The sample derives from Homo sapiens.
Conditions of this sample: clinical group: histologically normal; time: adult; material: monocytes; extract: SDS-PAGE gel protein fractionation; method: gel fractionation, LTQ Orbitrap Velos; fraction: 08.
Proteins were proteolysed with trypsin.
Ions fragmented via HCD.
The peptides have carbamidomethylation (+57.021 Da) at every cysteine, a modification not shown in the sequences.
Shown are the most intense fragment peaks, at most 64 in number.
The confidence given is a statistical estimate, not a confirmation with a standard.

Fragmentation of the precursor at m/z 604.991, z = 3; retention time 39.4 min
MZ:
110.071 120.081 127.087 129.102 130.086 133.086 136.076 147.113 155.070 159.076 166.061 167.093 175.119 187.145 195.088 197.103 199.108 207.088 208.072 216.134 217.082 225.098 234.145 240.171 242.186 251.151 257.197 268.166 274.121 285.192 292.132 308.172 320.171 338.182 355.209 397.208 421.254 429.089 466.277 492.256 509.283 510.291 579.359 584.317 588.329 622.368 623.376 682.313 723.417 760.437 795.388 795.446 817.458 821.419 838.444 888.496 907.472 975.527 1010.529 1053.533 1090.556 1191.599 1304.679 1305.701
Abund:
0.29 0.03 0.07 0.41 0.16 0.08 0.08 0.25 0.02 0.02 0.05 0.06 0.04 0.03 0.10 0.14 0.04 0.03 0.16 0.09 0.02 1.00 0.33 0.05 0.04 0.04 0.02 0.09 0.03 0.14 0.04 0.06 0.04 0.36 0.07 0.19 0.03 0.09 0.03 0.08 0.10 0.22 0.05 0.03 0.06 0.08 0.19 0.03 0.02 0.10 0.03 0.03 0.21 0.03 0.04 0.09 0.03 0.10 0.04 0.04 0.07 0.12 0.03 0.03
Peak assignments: 147.113 y1+, 234.145 y2+, 397.208 y3+, 199.108 y3++, 510.291 y4+, 623.376 y5+, 760.437 y6+, 817.458 y7+, 888.496 y8+, 975.527 y9+, 1090.556 y10+, 1191.599 y11+, 1304.679 y12+, 225.098 b2+, 338.182 b3+, 509.283 b4+, 622.368 b5+, 723.417 b6+, 838.444 b7+, 1053.533 b10+, 129.102 y1-H2O+, 130.086 y1-NH3+, 216.134 y2-H2O+, 207.088 b2-H2O+, 320.171 b3-H2O+, 492.256 b4-NH3+, 821.419 b7-NH3+, 907.472 b8-H2O+, 197.103 a2+, 159.076 internal SA, 167.093 internal GH-CO, 195.088 internal GH, 217.082 internal TD, 251.151 internal HL, 257.197 internal LK[Carbamyl]-CO, 285.192 internal LK[Carbamyl], 308.172 internal GHI, 421.254 internal GHIL, 110.071 imm(H), 136.076 imm(Y)
Potential peptides: {"SHLK[Carbamyl]ITDSAGHILYSK": "high"}
PTMs: carbamylation on K4 | Matched intensity: 82% | Backbone bonds with an ion: 14 of 15